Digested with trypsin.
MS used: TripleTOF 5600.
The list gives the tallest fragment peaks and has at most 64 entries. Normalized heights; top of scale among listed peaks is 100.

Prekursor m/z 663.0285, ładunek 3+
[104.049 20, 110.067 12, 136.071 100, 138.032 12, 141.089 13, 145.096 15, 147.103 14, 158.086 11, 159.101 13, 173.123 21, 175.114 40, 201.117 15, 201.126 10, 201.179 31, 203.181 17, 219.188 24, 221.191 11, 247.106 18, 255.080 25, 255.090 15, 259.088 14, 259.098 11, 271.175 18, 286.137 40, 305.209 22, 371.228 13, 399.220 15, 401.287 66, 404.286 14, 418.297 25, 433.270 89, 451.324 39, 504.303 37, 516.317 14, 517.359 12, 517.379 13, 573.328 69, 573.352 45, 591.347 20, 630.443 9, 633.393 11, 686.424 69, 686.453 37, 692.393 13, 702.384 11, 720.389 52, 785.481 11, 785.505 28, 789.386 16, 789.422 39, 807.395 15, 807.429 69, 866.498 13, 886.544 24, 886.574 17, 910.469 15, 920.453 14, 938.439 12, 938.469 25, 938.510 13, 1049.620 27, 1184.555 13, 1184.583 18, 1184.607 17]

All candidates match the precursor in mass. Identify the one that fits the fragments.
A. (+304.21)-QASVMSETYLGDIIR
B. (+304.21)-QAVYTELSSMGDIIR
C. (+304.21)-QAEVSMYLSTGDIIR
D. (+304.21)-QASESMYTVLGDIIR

(+304.21)-QASESMYTVLGDIIR, candidate D.

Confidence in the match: very strong
Peak identities: y2-NH3 (271.175); TVLG internal (371.228); y3 (401.287); b1 (433.270); b2 (504.303); y4 (516.317); y5 (573.328); b3 (591.347); y6 (686.424); a4 (692.393); b4-H2O (702.384); b4 (720.389); y7 (785.481); b5-H2O (789.422); b5 (807.429); y8 (886.544); a6 (910.469); b6-H2O (920.453); b6 (938.469); y9 (1049.620); b8-H2O (1184.555)